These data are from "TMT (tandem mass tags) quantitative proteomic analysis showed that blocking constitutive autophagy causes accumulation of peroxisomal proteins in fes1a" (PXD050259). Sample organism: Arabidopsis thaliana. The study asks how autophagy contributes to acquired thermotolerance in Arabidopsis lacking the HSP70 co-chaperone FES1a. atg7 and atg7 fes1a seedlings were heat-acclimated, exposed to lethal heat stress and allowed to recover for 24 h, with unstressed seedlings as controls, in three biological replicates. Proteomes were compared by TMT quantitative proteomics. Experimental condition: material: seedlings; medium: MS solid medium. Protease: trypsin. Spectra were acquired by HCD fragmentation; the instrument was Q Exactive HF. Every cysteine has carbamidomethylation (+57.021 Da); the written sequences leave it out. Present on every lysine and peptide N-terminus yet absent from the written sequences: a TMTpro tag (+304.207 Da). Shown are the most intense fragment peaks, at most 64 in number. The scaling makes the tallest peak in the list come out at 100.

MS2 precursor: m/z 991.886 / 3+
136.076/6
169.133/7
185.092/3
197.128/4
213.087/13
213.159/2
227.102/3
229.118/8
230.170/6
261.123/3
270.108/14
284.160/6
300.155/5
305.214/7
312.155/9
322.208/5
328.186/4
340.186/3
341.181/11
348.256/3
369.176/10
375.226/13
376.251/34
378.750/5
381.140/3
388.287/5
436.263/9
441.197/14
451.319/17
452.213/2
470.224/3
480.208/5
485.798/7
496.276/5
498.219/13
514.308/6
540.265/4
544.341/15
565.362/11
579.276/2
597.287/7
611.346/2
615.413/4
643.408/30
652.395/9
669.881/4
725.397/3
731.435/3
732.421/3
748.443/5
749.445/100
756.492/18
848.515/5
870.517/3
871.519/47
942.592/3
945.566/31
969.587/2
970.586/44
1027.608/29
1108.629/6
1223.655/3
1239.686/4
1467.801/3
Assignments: 749.445 (y4), 871.519 (b6), 970.586 (b7), 376.251 (b1), 945.566 (y6), 643.408 (b4), 1027.608 (b8), 756.492 (b5), 451.319 (y1), 544.341 (b3), 270.108 (internal-GPD), 441.197 (internal-PDVE), 375.226 (y4^2), 213.087 (internal-PD), 565.362 (y2), 369.176 (internal-DVGP), 312.155 (internal-PDV), 652.395 (y3), 229.118 (internal-LD), 169.133 (internal-PV-28), 305.214 (whole tag), 284.160 (internal-VPS), 136.076 (immonium Y), 1108.629 (y7), 848.515 (y5), 300.155 (internal-LAD), 496.276 (internal-PAVLD), 197.128 (internal-PV), 1239.686 (b10), 328.186 (internal-VLD), 540.265 (internal-PDVEV), 615.413 (a4), 731.435 (y4-18), 942.592 (a7), 261.123 (internal-YP), 185.092 (internal-PS), 348.256 (a1), 732.421 (y4-17), 1223.655 (y8), 1467.801 (b12), 213.159 (internal-VL)
Hits:
* APAVLDVGPDVEVLADYPVPSNK, 99%
Modified residues: only the fixed ones
Formula: C123[13C]14H219N27[15N]4O41
Cleavages seen: 17 of 22
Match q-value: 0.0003
Protein: Probable pyridoxal 5'-phosphate synthase subunit PDX2 (PDX2, Q8LAD0)
Location: 144-166
Protein's organism: Arabidopsis thaliana
Measured neutral mass: 2972.636 Da
Residues whose order the peaks leave open: P2-A3, P9-D10, V11-E12, V13-A15